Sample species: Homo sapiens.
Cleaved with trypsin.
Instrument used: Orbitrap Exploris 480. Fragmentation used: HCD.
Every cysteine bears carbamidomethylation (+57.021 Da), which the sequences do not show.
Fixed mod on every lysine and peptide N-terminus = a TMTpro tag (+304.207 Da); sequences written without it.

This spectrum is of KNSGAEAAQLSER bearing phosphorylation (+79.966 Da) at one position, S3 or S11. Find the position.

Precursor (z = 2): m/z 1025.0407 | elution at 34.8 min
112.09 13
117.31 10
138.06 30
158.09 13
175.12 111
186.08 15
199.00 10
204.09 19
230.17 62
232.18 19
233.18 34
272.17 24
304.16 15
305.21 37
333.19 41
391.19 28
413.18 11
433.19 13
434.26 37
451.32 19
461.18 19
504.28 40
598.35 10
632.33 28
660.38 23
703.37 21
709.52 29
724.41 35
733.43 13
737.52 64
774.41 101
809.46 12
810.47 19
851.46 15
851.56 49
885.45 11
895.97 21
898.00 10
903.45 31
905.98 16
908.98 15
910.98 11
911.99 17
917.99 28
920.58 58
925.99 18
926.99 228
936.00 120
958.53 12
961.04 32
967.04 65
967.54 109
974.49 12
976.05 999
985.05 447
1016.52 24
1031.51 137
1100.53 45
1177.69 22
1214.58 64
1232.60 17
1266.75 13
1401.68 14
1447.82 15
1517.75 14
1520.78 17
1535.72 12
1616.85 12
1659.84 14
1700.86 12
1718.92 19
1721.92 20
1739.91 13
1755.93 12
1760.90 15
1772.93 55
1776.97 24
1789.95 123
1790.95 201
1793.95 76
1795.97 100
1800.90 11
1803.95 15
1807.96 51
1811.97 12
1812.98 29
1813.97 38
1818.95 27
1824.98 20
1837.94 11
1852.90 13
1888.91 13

Site = S3; peptide = KNS(+79.97)GAEAAQLSER. The evidence from y_4 at 504.28, y_7 at 774.41 and y_10 at 1031.51 fits S3 and not S11.

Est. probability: 90%
Assignments:
- y_1, 175.12
- y_2, 304.16
- y_3, 391.19
- y_4, 504.28
- y_5, 632.33
- y_6, 703.37
- y_7, 774.41
- y_8, 903.45
- y_9, 974.49
- y_10, 1031.51
- b_1, 737.52
- b_2, 851.56
- y_1-NH3, 158.09
- y_11-H3PO4, 1100.53
- y_12-H3PO4, 1214.58
- b_3-H3PO4, 920.58
- b_6-H3PO4, 1177.69
- b_8-H3PO4 2+, 660.38
- b_9-H3PO4, 1447.82
- b_9-H3PO4 2+, 724.41
- b_12-H3PO4, 1776.97
- a_1, 709.52
- p-H3PO4 2+, 976.05
- p-NH3 2+, 1016.52
- immonium R-NH3, 112.09
- cleaved tag, 305.21